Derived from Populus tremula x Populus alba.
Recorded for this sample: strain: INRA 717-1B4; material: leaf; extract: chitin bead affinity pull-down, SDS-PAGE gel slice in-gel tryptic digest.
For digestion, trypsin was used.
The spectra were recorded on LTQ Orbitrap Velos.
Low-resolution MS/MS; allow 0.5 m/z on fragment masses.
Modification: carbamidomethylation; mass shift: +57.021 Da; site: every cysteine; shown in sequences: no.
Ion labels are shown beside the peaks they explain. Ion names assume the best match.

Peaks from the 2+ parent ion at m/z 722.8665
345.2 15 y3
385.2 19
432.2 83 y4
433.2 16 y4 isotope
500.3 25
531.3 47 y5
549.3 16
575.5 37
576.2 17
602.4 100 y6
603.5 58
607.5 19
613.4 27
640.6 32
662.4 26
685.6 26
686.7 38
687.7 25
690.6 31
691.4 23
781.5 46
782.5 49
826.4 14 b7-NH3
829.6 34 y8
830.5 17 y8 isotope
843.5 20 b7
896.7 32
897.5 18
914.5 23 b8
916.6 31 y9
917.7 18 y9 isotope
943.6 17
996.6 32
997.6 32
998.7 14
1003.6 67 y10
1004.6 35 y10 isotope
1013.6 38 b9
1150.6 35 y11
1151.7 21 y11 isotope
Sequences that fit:
1. FFM(+15.99)SSNLAVSGLR: 0.99
Bond coverage: 8 of 12
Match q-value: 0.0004
Residues whose order the peaks leave open: N6-L7, G11-R13